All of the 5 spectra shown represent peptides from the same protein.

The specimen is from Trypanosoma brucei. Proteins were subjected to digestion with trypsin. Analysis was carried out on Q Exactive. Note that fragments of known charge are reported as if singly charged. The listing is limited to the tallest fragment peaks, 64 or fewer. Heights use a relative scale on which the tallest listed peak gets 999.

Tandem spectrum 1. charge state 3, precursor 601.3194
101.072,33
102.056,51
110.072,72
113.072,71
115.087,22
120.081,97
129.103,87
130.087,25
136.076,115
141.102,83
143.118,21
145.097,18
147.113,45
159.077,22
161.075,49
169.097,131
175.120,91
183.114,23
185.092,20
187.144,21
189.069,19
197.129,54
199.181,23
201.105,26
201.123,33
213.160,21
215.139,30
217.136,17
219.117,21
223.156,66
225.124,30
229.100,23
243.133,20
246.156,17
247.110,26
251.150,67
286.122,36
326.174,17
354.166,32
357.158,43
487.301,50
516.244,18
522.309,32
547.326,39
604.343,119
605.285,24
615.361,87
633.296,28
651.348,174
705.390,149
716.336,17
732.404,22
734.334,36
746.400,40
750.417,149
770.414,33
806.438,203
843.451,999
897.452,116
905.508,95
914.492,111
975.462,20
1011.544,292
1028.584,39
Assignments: y1 +R = 175.120 | y5 = 547.326 | y6 +G = 604.343 | y7 +T = 705.390 | y8 +T = 806.438 | y9 +V = 905.508 | b2 +HI = 251.150 | b5 +TGL = 522.309 | b6 +E = 651.348 | b6^2 = 326.174 | b7 +V = 750.417 | b8 +M[Oxidation] = 897.452 | b7-H2O = 732.404 | a2 = 223.156 | immonium E = 102.056 | immonium H = 110.072
Leading candidate: HITGLEVM[Oxidation]VTTGGTTLR
Reliability: firm, 99%

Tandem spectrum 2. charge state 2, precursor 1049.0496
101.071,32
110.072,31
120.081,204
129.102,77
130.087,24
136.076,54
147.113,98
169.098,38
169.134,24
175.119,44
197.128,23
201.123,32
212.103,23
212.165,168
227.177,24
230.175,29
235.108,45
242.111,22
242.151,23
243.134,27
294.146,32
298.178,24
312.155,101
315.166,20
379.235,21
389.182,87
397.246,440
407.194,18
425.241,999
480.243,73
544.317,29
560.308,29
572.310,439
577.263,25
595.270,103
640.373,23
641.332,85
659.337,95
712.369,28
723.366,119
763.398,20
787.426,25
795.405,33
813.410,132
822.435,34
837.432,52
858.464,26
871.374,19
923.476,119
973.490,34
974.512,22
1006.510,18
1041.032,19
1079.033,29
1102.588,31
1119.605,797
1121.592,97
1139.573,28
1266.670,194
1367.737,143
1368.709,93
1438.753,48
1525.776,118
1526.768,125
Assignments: y1 +K = 147.113 | y4 +FAD = 480.243 | y5 +D = 595.270 | y6 +K = 723.366 | y7 +V = 822.435 | y8 +T = 923.476 | y10 +PV = 1119.605 | y10^2 = 560.308 | y11 +F = 1266.670 | y12 +T = 1367.737 | y13 +A = 1438.753 | y14 +S = 1525.776 | y14^2 = 763.398 | b3 +[Gln->pyro-Glu]-QSL = 312.155 | b4 +L = 425.241 | b5 +F = 572.310 | b6 +S = 659.337 | y1-H2O = 129.102 | y1-NH3 = 130.087 | y3-H2O = 315.166 | y5-H2O = 577.263 | y10-NH3 = 1102.588 | b3-H2O = 294.146 | b6-H2O = 641.332 | b7-H2O = 712.369 | b8-H2O = 813.410 | a4 = 397.246 | a5 = 544.317 | PV-CO internal = 169.134 | PV internal = 197.128 | SL internal = 201.123 | LL internal = 227.177 | FS internal = 235.108 | PVT internal = 298.178 | FSAT internal = 407.194 | immonium Q = 101.071 | immonium F = 120.081 | y14+i = 1526.768
Leading candidate: [Gln->pyro-Glu]-QSLLFSATFPVTVKDFADK
Reliability: firm, 99%

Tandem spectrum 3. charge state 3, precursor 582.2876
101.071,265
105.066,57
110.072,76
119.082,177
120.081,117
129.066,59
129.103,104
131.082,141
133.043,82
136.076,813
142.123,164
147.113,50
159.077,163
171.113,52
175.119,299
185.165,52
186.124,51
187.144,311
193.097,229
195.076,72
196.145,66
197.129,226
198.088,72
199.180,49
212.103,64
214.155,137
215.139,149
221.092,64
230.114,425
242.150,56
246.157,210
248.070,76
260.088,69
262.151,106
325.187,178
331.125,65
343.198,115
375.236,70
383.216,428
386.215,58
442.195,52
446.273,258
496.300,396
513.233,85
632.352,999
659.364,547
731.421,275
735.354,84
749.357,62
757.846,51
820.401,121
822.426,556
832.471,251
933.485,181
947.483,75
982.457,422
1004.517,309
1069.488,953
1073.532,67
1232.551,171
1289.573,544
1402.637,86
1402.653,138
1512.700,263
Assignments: y1 +R = 175.119 | y2 +A = 246.157 | y3 +H = 383.216 | y4 +I = 496.300 | y5 +Y = 659.364 | y6 +Y = 822.426 | y7 +C[Carbamidomethyl] = 982.457 | y8 +S = 1069.488 | y9 +Y = 1232.551 | y10 +G = 1289.573 | y11 +L = 1402.653 | b2 +IT = 215.139 | b3 +Q = 343.198 | y12-H2O = 1512.700 | b2-H2O = 197.129 | b3-H2O = 325.187 | a2 = 187.144 | LG internal = 171.113 | GY-CO internal = 193.097 | TQ-H2O internal = 212.103 | QL-CO internal = 214.155 | GY internal = 221.092 | TQ internal = 230.114 | QL internal = 242.150 | SC[Carbamidomethyl] internal = 248.070 | immonium Q = 101.071 | immonium H = 110.072 | immonium C(cam) = 133.043 | immonium Y = 136.076
Leading candidate: ITQLGYSC[Carbamidomethyl]YYIHAR
Reliability: firm, 99%

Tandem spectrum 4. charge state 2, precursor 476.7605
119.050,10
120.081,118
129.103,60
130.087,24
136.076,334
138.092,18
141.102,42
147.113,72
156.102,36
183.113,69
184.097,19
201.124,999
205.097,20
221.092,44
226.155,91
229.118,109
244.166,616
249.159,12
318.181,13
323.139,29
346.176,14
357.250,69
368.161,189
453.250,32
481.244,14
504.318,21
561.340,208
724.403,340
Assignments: y1 +K = 147.113 | y2 +P = 244.166 | y3 +L = 357.250 | y4 +F = 504.318 | y5 +G = 561.340 | y6 +Y = 724.403 | b2 +DL = 229.118 | y1-H2O = 129.103 | y1-NH3 = 130.087 | y2-H2O = 226.155 | a2 = 201.124 | GF internal = 205.097 | YG internal = 221.092 | GFL internal = 318.181 | YGF internal = 368.161 | LYGF internal = 481.244 | immonium F = 120.081 | immonium Y = 136.076
Leading candidate: DLYGFLPK
Reliability: firm, 99%

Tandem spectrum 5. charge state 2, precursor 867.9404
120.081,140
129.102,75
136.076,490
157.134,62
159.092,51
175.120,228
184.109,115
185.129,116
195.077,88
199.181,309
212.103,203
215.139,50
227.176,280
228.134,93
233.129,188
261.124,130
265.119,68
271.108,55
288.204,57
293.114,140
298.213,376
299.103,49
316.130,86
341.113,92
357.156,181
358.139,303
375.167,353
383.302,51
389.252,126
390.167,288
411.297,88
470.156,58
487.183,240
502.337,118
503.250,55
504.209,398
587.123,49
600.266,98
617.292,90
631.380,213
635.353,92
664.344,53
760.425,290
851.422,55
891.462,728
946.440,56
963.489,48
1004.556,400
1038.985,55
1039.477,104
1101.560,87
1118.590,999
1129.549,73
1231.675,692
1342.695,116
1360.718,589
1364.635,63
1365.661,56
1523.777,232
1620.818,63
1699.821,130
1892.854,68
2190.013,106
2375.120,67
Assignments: y1 +R = 175.120 | y2 +L = 288.204 | y3 +T = 389.252 | y4 +L = 502.337 | y5 +E = 631.380 | y6 +E = 760.425 | y7 +M = 891.462 | y8 +L = 1004.556 | y9 +N = 1118.590 | y10 +I = 1231.675 | y11 +E = 1360.718 | y12 +Y = 1523.777 | b2 +NP = 212.103 | b3 +Y = 375.167 | b4 +E = 504.209 | b5 +I = 617.292 | y9-NH3 = 1101.560 | b2-NH3 = 195.077 | b3-H2O = 357.156 | b3-NH3 = 358.139 | b4-NH3 = 487.183 | b5-NH3 = 600.266 | a2 = 184.109 | LT internal = 215.139 | IN internal = 228.134 | PY-CO internal = 233.129 | PY internal = 261.124 | YE-CO internal = 265.119 | YE internal = 293.114 | PYE internal = 390.167 | PYEI internal = 503.250 | immonium Y = 136.076
Leading candidate: NPYEINLMEELTLR
Reliability: firm, 99%

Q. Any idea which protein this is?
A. Probable eukaryotic initiation factor 4A (Tb10.70.3290, Q38BK1).

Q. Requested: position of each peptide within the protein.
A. HITGLEVMVTTGGTTLR (125-141), DLYGFLPK (197-204), QSLLFSATFPVTVKDFADK (207-225), NPYEINLMEELTLR (229-242), ITQLGYSCYYIHAR (289-302).

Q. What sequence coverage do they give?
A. They account for 72 of the protein's 406 residues (18%).